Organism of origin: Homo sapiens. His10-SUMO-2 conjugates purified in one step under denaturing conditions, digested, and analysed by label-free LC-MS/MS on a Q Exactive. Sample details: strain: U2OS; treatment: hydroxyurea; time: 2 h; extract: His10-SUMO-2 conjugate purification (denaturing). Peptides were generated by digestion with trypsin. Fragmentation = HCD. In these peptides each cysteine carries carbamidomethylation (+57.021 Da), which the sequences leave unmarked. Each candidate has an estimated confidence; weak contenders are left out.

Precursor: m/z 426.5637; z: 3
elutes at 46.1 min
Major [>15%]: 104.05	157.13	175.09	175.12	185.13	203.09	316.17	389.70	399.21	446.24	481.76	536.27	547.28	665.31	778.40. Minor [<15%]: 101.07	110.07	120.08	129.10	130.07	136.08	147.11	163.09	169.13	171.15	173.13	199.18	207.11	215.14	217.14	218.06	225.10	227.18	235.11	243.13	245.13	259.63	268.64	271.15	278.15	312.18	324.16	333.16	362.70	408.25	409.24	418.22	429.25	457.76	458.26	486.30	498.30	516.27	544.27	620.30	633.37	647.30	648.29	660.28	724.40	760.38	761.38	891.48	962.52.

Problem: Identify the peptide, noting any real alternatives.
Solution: ALMAILEHSHR (prob. 0.99)

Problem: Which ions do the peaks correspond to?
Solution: imm M 104.05; imm H 110.07; a2 157.13; internal-MA-CO 175.09; y1 175.12; b2 185.13; internal-IL-CO 199.18; internal-MA 203.09; internal-LE-CO 215.14; internal-LM-CO 217.14; internal-HS 225.10; internal-IL 227.18; internal-LE 243.13; internal-LM 245.13; y4-H2O++ 259.63; y4++ 268.64; y2 312.18; b3 316.17; y5-H2O++ 324.16; y5++ 333.16; y6++ 389.70; y3 399.21; internal-LMAI 429.25; y7++ 446.24; y8++ 481.76; y4 536.27; y9++ 547.28; y5-H2O 647.30; y5-NH3 648.29; y5 665.31; y6-H2O 760.38; y6 778.40; y7 891.48; y8 962.52

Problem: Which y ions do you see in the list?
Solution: y1, y2, y3, y4, y5, y6, y7, y8 and y9.